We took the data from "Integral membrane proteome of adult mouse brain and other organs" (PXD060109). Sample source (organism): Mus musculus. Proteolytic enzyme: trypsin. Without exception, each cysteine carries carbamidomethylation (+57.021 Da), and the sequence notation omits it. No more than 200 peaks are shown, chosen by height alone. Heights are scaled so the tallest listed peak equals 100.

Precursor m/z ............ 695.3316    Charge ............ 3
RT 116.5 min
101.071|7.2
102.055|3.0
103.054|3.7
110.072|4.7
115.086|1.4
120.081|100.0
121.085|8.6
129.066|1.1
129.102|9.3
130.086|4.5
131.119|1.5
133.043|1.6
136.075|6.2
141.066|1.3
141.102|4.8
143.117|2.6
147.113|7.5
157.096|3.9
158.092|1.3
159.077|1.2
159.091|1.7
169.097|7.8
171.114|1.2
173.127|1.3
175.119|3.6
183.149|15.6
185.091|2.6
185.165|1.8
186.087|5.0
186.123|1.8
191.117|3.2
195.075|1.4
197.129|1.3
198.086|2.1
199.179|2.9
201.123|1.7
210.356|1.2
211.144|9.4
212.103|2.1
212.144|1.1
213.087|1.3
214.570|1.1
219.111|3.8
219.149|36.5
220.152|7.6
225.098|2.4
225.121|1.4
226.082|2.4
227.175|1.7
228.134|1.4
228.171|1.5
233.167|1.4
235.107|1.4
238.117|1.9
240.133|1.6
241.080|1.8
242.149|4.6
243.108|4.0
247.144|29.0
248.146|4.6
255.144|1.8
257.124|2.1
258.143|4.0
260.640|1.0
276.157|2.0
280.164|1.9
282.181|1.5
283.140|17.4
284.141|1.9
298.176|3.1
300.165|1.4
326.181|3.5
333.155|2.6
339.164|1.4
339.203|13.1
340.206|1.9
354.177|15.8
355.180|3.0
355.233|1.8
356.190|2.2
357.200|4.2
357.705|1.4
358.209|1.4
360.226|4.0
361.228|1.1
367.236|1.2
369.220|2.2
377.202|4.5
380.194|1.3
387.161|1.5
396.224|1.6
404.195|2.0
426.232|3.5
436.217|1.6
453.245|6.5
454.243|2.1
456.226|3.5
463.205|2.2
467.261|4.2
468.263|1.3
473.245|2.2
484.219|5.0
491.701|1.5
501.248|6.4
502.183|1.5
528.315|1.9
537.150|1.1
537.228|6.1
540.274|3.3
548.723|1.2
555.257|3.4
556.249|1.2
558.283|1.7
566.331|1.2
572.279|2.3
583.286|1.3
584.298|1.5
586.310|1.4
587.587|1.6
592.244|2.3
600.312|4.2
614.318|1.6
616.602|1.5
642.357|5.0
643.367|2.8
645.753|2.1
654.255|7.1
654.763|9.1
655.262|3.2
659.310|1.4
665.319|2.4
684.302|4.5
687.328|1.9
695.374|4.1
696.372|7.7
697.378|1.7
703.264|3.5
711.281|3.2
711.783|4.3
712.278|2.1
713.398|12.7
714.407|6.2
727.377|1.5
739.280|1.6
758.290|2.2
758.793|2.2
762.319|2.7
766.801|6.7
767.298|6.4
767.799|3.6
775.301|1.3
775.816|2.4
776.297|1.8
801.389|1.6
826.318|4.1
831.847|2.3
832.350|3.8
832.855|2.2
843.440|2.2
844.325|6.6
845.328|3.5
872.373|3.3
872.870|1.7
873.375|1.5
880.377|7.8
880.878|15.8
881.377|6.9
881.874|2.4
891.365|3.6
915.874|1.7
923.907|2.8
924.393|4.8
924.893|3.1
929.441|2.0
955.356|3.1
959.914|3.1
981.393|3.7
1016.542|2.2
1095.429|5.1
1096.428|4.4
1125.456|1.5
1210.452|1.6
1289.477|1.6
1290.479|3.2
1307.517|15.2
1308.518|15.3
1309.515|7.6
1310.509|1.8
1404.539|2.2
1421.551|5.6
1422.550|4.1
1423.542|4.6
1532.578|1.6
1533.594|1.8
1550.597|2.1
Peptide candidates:
- LLQFQDLTGIESM(+15.99)EQCR (0.90)
Modified residues: oxidation on M13
Formula: C87H142N24O31S2
Theoretical neutral mass: 2082.9714 Da
Matched intensity: 19%
Bonds covered: 10 of 16
Precursor neutral mass: 2082.973 Da
Stretches of unproven order: F4-T8, Q15-C16
Assignments: 101.07 imm. Q | 102.06 imm. E | 120.08 imm. F | 121.09 imm. F+i | 133.04 imm. C(cam) | 158.09 y1-NH3 | 175.12 y1 | 199.18 a2 | 227.18 b2 | 355.23 b3 | 463.21 y3 | 592.24 y4 | 727.38 b6-H2O | 739.28 y5 | 762.32 y6-CH4SO | 826.32 y6 | 891.37 y7-CH4SO | 955.36 y7 | 1016.54 b9 | 1125.46 y9
Probable co-eluting peptide: FVLPANAFASPLQNPDNHCFCTEK, charge 4, m/z 695.08; its peaks: 147.11 y1 | 247.14 b2 | 276.16 y2 | 360.23 b3 | 377.20 y3 | 528.32 b5 | 537.23 y4 | 642.36 b6 | 684.30 y5 | 713.40 b7 | 844.33 y6 | 981.39 y7 | 1095.43 y8 | 1210.45 y9 | 1307.52 y10 | 1421.55 y11